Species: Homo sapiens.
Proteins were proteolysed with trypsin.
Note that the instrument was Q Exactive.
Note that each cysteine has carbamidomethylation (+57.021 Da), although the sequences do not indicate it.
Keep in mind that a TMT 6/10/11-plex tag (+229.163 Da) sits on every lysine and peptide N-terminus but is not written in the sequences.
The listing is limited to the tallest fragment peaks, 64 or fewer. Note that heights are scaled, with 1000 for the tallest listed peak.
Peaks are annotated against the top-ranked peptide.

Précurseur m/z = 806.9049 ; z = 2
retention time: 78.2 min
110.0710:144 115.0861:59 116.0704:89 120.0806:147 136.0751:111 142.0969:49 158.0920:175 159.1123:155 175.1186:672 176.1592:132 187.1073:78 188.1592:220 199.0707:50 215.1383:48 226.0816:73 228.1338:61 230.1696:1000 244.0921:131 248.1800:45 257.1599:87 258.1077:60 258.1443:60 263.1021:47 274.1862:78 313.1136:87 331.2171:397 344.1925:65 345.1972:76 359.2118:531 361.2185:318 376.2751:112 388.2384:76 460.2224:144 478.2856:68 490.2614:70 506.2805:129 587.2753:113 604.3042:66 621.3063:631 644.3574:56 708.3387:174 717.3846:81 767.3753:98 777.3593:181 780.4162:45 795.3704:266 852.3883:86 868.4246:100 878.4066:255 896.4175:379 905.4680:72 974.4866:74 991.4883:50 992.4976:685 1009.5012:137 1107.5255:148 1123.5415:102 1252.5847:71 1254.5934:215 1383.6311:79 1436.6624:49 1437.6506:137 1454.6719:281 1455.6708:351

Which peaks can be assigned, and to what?
175.1186: y1 | 274.1862: y2 | 361.2185: y3 | 490.2614: y4 | 604.3042: y5 | 717.3846: y6 | 905.4680: y8 | 992.4976: y9 | 1107.5255: y10 | 1254.5934: y11 | 359.2118: b1 | 506.2805: b2 | 621.3063: b3 | 708.3387: b4 | 795.3704: b5 | 896.4175: b6 | 1009.5012: b7 | 1123.5415: b8 | 1252.5847: b9 | 158.0920: y1-NH3 | 257.1599: y2-NH3 | 344.1925: y3-NH3 | 587.2753: y5-NH3 | 974.4866: y9-H2O | 777.3593: b5-H2O | 878.4066: b6-H2O | 991.4883: b7-H2O | 331.2171: a1 | 478.2856: a2 | 767.3753: a5 | 868.4246: a6 | 159.1123: int SV-CO | 187.1073: int SV | 215.1383: int TL | 226.0816: int NE-H2O | 228.1338: int LN | 244.0921: int NE | 263.1021: int FD | 120.0806: immonium F | 230.1696: tag ion

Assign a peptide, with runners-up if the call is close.
EFDSSTLNESVR
Probability correct: 99%

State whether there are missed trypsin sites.
Missed sites: 0.